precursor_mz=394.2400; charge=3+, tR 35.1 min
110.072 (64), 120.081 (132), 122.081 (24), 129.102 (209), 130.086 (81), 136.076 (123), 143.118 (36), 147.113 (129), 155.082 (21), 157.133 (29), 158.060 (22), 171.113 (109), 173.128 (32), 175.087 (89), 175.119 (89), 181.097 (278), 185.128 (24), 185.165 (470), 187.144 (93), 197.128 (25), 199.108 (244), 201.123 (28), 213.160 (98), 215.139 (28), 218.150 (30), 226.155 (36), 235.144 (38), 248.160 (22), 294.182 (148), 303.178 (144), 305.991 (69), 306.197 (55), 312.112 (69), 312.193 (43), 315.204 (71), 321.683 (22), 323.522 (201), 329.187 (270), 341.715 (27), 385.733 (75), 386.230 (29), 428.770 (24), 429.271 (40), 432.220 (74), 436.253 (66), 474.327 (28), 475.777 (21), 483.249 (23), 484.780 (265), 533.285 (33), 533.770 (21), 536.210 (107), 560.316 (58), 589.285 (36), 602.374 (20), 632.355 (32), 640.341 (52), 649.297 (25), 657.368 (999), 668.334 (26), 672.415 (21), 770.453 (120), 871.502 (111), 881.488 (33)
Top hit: VLPTIPKEQR
P(correct): 99%
Theoretical neutral mass: 1179.6976 Da; From protein: Coatomer subunit beta' (COPB2, P35606); Protein positions: 609-618; Neutral mass: 1179.698 Da; Residues whose order the peaks leave open: V1-L2
Labelled peaks: 171.113: PT-CO internal; 175.119: y1; 181.097: PT-H2O internal; 185.165: a2; 187.144: TI-CO internal; 197.128: TI-H2O internal; 199.108: PT internal; 213.160: b2; 215.139: TI internal; 226.155: PK internal; 294.182: LPT-H2O internal; 303.178: y2; 312.193: LPT internal; 323.522: y8^3; 329.187: y5^2; 385.733: y6^2; 432.220: y3; 436.253: y7^2; 475.777: y8-H2O^2; 484.780: y8^2; 560.316: y4; 640.341: y5-NH3; 657.368: y5; 770.453: y6; 871.502: y7

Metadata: The biological material was derived from Homo sapiens. The proteins were cleaved with trypsin. The experiment used HCD for fragmentation.